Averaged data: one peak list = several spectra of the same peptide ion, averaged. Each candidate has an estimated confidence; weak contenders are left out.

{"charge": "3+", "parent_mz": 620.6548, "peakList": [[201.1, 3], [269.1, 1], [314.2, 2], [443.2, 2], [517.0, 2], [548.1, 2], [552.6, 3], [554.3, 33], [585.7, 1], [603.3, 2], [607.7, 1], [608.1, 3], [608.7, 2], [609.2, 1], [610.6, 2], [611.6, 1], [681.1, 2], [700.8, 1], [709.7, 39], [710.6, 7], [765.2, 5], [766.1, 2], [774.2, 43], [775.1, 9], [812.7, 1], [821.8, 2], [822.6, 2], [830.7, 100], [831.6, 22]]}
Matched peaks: 830.7 is y15 2+; 774.2 is y14 2+; 709.7 is y13 2+; 554.3 is y15 3+; 552.6 is y10 2+; 517.0 is y9 2+; 443.2 is b4
Possible identities:
  SLLEGQEAHYNSLSIAK (99%)
PTMs: none; Calculated mass: 1858.9425 Da; Bond coverage: 5 of 16; Residues the ladder does not order: S1-L2, G5-E7, H9-K17

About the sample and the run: The sample was taken from Rattus norvegicus. For these spectra the fragmentation method was CID. Expect fragment mass errors of up to 0.5 m/z.